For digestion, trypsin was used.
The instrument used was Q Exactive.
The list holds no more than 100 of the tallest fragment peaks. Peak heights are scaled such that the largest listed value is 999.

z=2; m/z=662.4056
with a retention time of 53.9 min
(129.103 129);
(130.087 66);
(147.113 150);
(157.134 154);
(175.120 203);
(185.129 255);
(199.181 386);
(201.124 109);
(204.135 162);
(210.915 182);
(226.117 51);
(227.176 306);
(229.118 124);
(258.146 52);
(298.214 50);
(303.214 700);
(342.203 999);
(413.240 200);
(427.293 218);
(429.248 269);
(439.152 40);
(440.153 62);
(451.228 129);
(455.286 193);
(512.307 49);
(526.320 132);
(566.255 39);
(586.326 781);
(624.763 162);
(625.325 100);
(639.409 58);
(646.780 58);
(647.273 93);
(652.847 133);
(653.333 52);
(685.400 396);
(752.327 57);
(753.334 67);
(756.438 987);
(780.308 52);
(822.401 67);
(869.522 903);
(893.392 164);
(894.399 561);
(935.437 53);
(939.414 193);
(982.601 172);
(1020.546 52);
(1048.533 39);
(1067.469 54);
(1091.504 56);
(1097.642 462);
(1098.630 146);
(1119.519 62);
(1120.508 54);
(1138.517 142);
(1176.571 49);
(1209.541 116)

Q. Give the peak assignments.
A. 175.120 [y1 +R], 303.214 [y2 +K], 586.326 [y5 +PAD], 685.400 [y6 +V], 756.438 [y7 +A], 869.522 [y8 +L], 982.601 [y9 +I], 1097.642 [y10 +D], 227.176 [b2 +LL], 342.203 [b3 +D], 455.286 [b4 +I], 639.409 [b6 +LA], 199.181 [a2], 427.293 [a4], 157.134 [internal LA-CO], 185.129 [internal LA], 201.124 [internal LD-CO], 229.118 [internal LD], 298.214 [internal ILA], 413.240 [internal DILA]

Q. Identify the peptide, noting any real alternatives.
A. LLDILAVPADKR
Match probability: 0.99

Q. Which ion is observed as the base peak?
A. Identity of m/z 342.203: b3 - the first 3 residues (LLD), charge 1+.

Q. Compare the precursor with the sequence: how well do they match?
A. Against the calculated m/z of 662.4034, the error is +3.4 ppm.